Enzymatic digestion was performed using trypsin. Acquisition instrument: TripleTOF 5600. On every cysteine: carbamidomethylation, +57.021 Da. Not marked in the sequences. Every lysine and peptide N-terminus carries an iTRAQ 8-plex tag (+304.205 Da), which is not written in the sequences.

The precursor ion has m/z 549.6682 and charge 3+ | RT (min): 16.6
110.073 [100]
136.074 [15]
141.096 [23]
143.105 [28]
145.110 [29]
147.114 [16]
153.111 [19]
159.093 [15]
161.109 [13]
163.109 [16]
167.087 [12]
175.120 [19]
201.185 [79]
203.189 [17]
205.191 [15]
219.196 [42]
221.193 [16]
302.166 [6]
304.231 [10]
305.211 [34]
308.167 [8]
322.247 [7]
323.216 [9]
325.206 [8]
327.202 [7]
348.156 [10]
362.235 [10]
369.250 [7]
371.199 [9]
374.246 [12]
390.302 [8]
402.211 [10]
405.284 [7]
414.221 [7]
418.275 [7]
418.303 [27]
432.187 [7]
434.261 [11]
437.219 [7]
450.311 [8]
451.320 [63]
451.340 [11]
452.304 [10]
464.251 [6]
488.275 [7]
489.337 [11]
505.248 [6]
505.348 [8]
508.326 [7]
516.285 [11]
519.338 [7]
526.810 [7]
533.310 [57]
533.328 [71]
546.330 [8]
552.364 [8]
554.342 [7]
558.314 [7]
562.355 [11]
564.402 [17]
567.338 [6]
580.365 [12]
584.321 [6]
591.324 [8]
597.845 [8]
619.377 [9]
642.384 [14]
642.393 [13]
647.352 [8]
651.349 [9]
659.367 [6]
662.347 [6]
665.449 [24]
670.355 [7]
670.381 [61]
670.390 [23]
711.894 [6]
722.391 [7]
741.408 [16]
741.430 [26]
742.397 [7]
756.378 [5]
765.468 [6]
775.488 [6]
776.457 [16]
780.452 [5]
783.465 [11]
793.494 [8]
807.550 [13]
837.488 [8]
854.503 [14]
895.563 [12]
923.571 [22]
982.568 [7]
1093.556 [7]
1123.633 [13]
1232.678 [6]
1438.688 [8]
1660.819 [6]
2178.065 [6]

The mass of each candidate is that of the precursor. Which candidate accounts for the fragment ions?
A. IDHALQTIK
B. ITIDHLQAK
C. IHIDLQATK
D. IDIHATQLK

The answer is A.

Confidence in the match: 99%
Peak annotations:
- 110.073: H immonium
- 305.211: tag ion
- 390.302: a1
- 418.303: b1
- 451.320: y1
- 533.310: b7-H2O++
- 533.328: b2
- 564.402: y2
- 642.384: a3
- 665.449: y3
- 670.381: b3
- 741.430: b4
- 775.488: y4-H2O
- 793.494: y4
- 854.503: b5
- 982.568: b6